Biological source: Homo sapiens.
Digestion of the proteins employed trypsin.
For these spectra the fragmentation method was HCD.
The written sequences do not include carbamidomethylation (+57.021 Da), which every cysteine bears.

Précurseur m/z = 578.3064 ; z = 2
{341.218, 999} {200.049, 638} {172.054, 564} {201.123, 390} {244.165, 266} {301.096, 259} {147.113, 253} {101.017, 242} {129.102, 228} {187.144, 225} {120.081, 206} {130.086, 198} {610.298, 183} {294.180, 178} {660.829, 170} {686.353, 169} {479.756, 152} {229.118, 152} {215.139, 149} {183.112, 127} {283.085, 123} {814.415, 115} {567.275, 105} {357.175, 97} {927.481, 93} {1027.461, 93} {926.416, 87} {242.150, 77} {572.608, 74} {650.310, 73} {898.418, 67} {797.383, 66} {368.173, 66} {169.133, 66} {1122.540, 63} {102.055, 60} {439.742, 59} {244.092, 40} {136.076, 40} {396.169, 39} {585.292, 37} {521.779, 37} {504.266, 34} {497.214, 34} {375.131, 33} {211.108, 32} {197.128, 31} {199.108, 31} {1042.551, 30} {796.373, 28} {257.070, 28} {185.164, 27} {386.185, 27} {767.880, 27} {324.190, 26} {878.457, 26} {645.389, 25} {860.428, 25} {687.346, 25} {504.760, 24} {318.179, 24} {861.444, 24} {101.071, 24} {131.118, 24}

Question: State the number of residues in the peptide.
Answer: It contains 10 residues.

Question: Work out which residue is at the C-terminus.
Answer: Lysine, K.

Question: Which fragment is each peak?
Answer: imm Q 101.071; a1+ 102.055; y1-H2O+ 129.102; y1-NH3+ 130.086; y1+ 147.113; a2+ 201.123; b2-H2O+ 211.108; b2+ 229.118; y2+ 244.165; VPP internal 294.180; b3-H2O+ 324.190; y3+ 341.218; LQD internal 357.175; QDM internal 375.131; b5-H2O+ 567.275; b5+ 585.292; y6+ 686.353; b7-H2O+ 797.383; y7+ 814.415

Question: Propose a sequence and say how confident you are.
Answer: EVLQDMVPPK (confidence 0.99)

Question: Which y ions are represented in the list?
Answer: y1, y2, y3, y6 and y7.